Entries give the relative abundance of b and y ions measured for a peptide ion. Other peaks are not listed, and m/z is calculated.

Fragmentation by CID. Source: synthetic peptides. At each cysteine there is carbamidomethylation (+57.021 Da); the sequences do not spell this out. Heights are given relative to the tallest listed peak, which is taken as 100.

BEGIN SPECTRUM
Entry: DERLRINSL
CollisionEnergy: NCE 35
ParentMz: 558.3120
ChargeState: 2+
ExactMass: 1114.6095
|M/Z|Relative intensity|annotation|
|---|---|---|
|392.227|1|b6++|
|401.178|1|b3+|
|436.277|11|y7++|
|449.249|2|b7++|
|492.765|5|b8++|
|500.799|100|y8++|
|514.262|1|b4+|
|715.446|2|y6+|
END SPECTRUM

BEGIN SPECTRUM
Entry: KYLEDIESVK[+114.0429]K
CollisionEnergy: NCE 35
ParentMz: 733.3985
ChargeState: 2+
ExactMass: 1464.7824
|M/Z|Relative intensity|annotation|
|---|---|---|
|292.166|12|b2+|
|389.251|55|y2+|
|405.250|13|b3+|
|488.319|14|y3+|
|489.743|1|b8++|
|531.277|2|y8++|
|534.292|15|b4+|
|539.277|2|b9++|
|575.351|70|y4+|
|587.819|6|y9++|
|649.319|52|b5+|
|660.346|14|b10++|
|669.351|57|y10++|
|704.394|79|y5+|
|762.403|27|b6+|
|817.478|86|y6+|
|891.446|44|b7+|
|932.505|85|y7+|
|978.478|13|b8+|
|1061.547|74|y8+|
|1077.546|50|b9+|
|1174.631|100|y9+|
|1319.684|37|b10+|
|1337.695|71|y10+|
END SPECTRUM

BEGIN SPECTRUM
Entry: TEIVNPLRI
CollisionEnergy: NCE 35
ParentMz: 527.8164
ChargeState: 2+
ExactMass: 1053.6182
|M/Z|Relative intensity|annotation|
|---|---|---|
|231.098|58|b2+|
|288.203|9|y2+|
|344.182|45|b3+|
|401.287|2|y3+|
|412.771|19|y7++|
|443.250|29|b4+|
|462.269|100|b8++|
|477.293|1|y8++|
|498.340|58|y4+|
|557.293|19|b5+|
|612.383|83|y5+|
|711.451|67|y6+|
|767.430|4|b7+|
|824.535|69|y7+|
|923.531|4|b8+|
END SPECTRUM

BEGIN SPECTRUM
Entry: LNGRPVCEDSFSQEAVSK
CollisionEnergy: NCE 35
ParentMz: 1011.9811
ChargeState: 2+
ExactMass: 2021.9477
|M/Z|Relative intensity|annotation|
|---|---|---|
|404.250|12|y4+|
|441.257|12|b4+|
|521.243|1|b9++|
|533.293|14|y5+|
|538.310|4|b5+|
|637.378|13|b6+|
|638.293|2|b11++|
|681.809|7|b12++|
|745.838|6|b13++|
|748.384|19|y7+|
|791.856|2|y14++|
|797.409|8|b7+|
|810.360|11|b14++|
|845.878|13|b15++|
|895.452|20|y8+|
|898.418|13|y16++|
|926.451|25|b8+|
|938.928|4|b17++|
|955.439|5|y17++|
|982.484|89|y9+|
|1041.478|100|b9+|
|1097.511|15|y10+|
|1128.510|7|b10+|
|1226.554|3|y11+|
|1275.579|29|b11+|
|1386.584|7|y12+|
|1490.669|20|b13+|
|1582.705|24|y14+|
|1619.712|39|b14+|
|1690.749|32|b15+|
|1789.817|55|b16+|
|1876.849|4|b17+|
END SPECTRUM

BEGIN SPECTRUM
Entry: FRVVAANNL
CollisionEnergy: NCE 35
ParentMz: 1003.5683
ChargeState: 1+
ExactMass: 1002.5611
|M/Z|Relative intensity|annotation|
|---|---|---|
|304.177|13|b2+|
|360.188|3|y3+|
|403.245|14|b3+|
|431.225|4|y4+|
|502.314|21|b4+|
|573.351|14|b5+|
|601.330|6|y6+|
|644.388|24|b6+|
|700.399|4|y7+|
|758.431|51|b7+|
|856.500|43|y8+|
|872.474|100|b8+|
END SPECTRUM

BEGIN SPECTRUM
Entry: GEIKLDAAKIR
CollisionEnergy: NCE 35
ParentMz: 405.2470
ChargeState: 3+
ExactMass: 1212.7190
|M/Z|Relative intensity|annotation|
|---|---|---|
|175.119|5|y1+|
|187.071|13|b2+|
|208.653|9|y3++|
|244.171|11|y4++|
|271.171|2|b5++|
|279.690|100|y5++|
|288.203|24|y2+|
|300.155|4|b3+|
|328.684|2|b6++|
|337.203|11|y6++|
|393.745|49|y7++|
|399.721|11|b8++|
|416.298|29|y3+|
|428.250|2|b4+|
|457.793|79|y8++|
|487.335|11|y4+|
|514.335|83|y9++|
|541.334|6|b5+|
|558.372|6|y5+|
|656.361|32|b6+|
|673.399|7|y6+|
|727.398|6|b7+|
|786.483|15|y7+|
|798.436|4|b8+|
END SPECTRUM

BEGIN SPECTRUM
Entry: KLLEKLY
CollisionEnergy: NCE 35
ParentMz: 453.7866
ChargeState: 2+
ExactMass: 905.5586
|M/Z|Relative intensity|annotation|
|---|---|---|
|182.081|46|y1+|
|242.186|13|b2+|
|295.165|27|y2+|
|355.270|12|b3+|
|363.250|30|b6++|
|389.739|2|y6++|
|423.260|21|y3+|
|484.313|43|b4+|
|552.303|23|y4+|
|612.408|41|b5+|
|665.387|99|y5+|
|725.492|54|b6+|
|778.471|100|y6+|
END SPECTRUM

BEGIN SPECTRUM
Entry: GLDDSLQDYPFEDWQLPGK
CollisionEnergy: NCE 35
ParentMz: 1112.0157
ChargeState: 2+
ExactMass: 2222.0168
|M/Z|Relative intensity|annotation|
|---|---|---|
|414.271|8|y4+|
|488.199|3|b5+|
|542.330|4|y5+|
|601.283|6|b6+|
|728.409|10|y6+|
|729.341|13|b7+|
|747.849|2|y12++|
|843.436|12|y7+|
|844.368|19|b8+|
|972.479|11|y8+|
|1007.432|32|b9+|
|1083.505|1|y18++|
|1216.600|100|y10+|
|1251.553|2|b11+|
|1379.663|29|y11+|
|1380.595|26|b12+|
|1494.690|24|y12+|
|1495.622|24|b13+|
|1622.749|10|y13+|
|1681.702|4|b14+|
|1735.833|3|y14+|
|1809.760|6|b15+|
|1922.844|38|b16+|
END SPECTRUM

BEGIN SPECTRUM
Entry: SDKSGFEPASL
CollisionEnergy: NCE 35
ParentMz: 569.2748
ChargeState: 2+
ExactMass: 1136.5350
|M/Z|Relative intensity|annotation|
|---|---|---|
|203.066|2|b2+|
|219.134|15|y2+|
|290.171|2|y3+|
|331.161|5|b3+|
|387.224|85|y4+|
|418.193|3|b4+|
|424.693|2|b8++|
|460.211|7|b9++|
|468.245|4|y9++|
|475.215|8|b5+|
|503.727|47|b10++|
|516.266|25|y5+|
|525.759|3|y10++|
|622.283|38|b6+|
|663.335|4|y6+|
|720.356|4|y7+|
|751.326|100|b7+|
|807.388|20|y8+|
|848.378|2|b8+|
|919.416|39|b9+|
|935.483|11|y9+|
|1006.448|13|b10+|
END SPECTRUM

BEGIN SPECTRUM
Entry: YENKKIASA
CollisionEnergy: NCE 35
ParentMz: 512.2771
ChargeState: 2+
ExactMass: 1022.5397
|M/Z|Relative intensity|annotation|
|---|---|---|
|177.087|19|y2+|
|248.124|19|y3+|
|293.113|68|b2+|
|309.203|5|y6++|
|361.208|8|y4+|
|366.224|100|y7++|
|388.719|5|b6++|
|407.156|5|b3+|
|424.237|27|b7++|
|430.745|11|y8++|
|467.753|68|b8++|
|489.303|62|y5+|
|535.251|8|b4+|
|617.398|35|y6+|
|663.346|16|b5+|
|731.441|84|y7+|
|776.430|38|b6+|
|847.467|38|b7+|
|860.484|5|y8+|
|934.499|8|b8+|
END SPECTRUM